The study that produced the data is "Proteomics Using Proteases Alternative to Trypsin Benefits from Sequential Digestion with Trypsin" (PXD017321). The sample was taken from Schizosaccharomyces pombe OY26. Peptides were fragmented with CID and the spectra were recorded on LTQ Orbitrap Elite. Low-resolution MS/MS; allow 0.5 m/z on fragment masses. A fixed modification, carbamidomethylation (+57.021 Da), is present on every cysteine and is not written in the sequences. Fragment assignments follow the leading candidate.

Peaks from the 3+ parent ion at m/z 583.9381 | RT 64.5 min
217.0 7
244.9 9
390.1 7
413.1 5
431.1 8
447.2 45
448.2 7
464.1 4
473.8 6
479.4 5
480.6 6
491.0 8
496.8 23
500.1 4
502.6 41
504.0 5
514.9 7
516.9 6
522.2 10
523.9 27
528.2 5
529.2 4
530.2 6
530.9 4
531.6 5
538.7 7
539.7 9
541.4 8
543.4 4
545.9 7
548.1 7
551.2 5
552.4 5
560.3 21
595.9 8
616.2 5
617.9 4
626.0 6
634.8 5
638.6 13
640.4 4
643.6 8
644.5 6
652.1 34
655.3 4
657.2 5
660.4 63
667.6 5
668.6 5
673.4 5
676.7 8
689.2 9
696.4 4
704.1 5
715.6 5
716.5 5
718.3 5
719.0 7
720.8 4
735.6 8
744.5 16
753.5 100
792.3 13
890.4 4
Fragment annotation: 390.1 y3 +TNR, 447.2 y4 +G, 560.3 y5 +I, 689.2 y6 +E, 890.4 y9 +GGS, 523.9 y10(2+) +R, 660.4 y12(2+) +CI, 753.5 y13(2+) +W, 502.6 y13(3+), 244.9 b2 +DE, 431.1 b3 +W, 652.1 b11(2+), 744.5 y13-H2O(2+), 413.1 b3-H2O, 522.2 b9-H2O(2+), 448.2 y4 13C
Proposed sequence: DEWCIRGGSEIGTNR, 99%
Elemental formula: C71H112N24O26S | Calculated mass: 1748.7900 Da | Error: +1.4 ppm | Matched intensity: 57% | Bond coverage: 8 of 14 | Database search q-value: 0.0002 | Protein's organism: Schizosaccharomyces pombe | Neutral mass: 1748.792 Da | Order not fixed by the main ion series: D1-E2, C4-I5, G7-S9, T13-R15